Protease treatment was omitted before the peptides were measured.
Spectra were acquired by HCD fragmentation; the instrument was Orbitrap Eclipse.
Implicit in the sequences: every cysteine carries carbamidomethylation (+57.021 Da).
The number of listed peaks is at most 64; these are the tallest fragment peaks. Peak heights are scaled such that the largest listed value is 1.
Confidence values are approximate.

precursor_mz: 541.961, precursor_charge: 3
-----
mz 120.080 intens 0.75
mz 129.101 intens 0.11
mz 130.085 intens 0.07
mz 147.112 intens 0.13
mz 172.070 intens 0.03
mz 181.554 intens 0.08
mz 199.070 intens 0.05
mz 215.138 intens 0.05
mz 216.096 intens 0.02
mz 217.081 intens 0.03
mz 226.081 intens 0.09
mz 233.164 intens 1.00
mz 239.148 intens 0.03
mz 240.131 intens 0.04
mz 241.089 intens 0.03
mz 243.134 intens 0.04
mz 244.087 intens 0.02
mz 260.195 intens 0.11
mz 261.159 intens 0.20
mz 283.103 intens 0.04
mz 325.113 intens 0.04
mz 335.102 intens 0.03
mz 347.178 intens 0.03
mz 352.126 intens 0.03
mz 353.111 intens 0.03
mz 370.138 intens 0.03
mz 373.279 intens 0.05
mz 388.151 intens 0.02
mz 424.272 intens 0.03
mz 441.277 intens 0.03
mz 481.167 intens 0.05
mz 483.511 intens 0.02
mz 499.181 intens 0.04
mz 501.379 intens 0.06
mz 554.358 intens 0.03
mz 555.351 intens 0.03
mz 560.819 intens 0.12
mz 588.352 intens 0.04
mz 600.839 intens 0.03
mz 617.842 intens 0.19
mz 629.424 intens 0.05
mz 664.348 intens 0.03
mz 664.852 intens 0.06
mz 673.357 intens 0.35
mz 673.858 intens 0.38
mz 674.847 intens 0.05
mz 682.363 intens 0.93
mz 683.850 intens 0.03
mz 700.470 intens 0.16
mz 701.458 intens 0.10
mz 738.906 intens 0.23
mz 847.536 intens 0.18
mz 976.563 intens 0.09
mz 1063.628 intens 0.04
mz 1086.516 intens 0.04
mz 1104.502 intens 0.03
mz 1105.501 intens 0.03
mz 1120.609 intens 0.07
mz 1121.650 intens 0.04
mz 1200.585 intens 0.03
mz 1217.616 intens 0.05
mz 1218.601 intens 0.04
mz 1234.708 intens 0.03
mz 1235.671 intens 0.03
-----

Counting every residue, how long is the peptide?
It has 14 residues.

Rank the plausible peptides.
FIENGSEFAQKLLK
Assignment confidence: 0.99

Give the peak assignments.
120.080: immonium F | 129.101: y_1-H2O | 130.085: y_1-NH3 | 147.112: y_1 | 172.070: int. NG | 199.070: int. SE-H2O | 215.138: int. IE-CO | 217.081: int. SE | 233.164: a_2 | 243.134: int. IE | 260.195: y_2 | 261.159: b_2 | 373.279: y_3 | 424.272: y_7 2+ | 501.379: y_4 | 560.819: y_10 2+ | 617.842: y_11 2+ | 629.424: y_5 | 673.357: y_12-H2O 2+ | 673.858: y_12-NH3 2+ | 682.363: y_12 2+ | 700.470: y_6 | 738.906: y_13 2+ | 847.536: y_7 | 1105.501: b_10-H2O

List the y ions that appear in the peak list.
y1, y2, y3, y4, y5, y6, y7, y10, y11, y12 and y13.

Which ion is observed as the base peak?
The peak at m/z 233.164 is the ion a_2, which here means the first 2 residues (FI), charge 1+, minus CO.

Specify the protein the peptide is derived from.
Extracellular glycoprotein lacritin (LACRT, Q9GZZ8), residues 116 to 129.